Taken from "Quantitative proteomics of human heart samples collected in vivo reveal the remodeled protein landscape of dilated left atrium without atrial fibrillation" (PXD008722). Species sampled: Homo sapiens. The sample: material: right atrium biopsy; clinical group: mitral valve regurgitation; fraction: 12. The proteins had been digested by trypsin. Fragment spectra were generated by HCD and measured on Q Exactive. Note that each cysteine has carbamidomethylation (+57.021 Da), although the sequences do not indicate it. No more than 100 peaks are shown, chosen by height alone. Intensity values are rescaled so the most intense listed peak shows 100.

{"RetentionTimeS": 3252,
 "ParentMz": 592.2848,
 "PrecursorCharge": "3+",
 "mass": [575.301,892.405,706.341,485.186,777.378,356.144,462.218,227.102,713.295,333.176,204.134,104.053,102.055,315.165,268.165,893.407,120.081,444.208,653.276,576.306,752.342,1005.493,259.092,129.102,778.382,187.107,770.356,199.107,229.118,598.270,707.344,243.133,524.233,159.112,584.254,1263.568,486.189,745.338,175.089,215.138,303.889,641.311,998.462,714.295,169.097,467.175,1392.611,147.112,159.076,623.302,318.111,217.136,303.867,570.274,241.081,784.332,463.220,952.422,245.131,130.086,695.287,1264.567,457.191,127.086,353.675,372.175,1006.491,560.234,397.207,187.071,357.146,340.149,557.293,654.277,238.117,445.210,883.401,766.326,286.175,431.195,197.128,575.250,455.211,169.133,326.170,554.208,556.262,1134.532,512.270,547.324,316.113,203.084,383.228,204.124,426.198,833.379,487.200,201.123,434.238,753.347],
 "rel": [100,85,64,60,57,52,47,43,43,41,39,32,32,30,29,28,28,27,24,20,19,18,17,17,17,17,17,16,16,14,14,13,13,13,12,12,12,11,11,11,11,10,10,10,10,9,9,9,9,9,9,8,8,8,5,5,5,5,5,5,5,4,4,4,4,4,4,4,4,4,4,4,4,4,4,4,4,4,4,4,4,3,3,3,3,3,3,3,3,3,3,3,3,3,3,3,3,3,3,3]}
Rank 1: VSVPEEELDAMLQ(+0.98)EGK [99%]
PTMs: deamidation on Q13
Explained intensity: 87%
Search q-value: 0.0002
Source protein: Myosin regulatory light chain 2, atrial isoform (MYL7, Q01449)
Order not fixed by the main ion series: V1-S2
Fragment ions:
ion	m/z
imm E	102.055
imm M	104.053
y1-H2O	129.102
y1-NH3	130.086
y1	147.112
int(DA-CO)	159.076
a2	159.112
b2-H2O	169.097
int(VP-CO)	169.133
int(AM-CO)	175.089
int(DA)	187.071
b2	187.107
int(VP)	197.128
int(PE-CO)	199.107
int(LD-CO)	201.123
int(AM)	203.084
y2	204.134
int(EL-CO)	215.138
int(ML-CO)	217.136
int(PE)	227.102
int(LD)	229.118
int(EE-H2O)	241.081
int(EL)	243.133
int(ML)	245.131
int(EE)	259.092
b3-H2O	268.165
b3	286.175
y3-H2O	315.165
int(Q(+0.98)EG)	316.113
int(DAM)	318.111
int(VPE)	326.170
y3	333.176
y6++	353.675
int(PEE)	356.144
int(PEE) iso1	357.146
int(EEL)	372.175
b4	383.228
int(LDAM)	431.195
y4-H2O	444.208
int(AMLQ(+0.98))	445.210
int(VPEE)	455.211
y4	462.218
y4 iso1	463.220
int(PEEE)	485.186
int(PEEE) iso1	486.189
int(EELD)	487.200
b5	512.270
y5-H2O	557.293
y5	575.301
y5 iso1	576.306
int(PEEEL)	598.270
b6-H2O	623.302
b6	641.311
y6	706.341
y6 iso1	707.344
int(PEEELD)	713.295
int(PEEELD) iso1	714.295
y13++	745.338
b7-H2O	752.342
b7-H2O iso1	753.347
b7	770.356
y7	777.378
y7 iso1	778.382
y8	892.405
y8 iso1	893.407
b9	998.462
y9	1005.493
y9 iso1	1006.491
y10	1134.532
y11	1263.568
y11 iso1	1264.567
y12	1392.611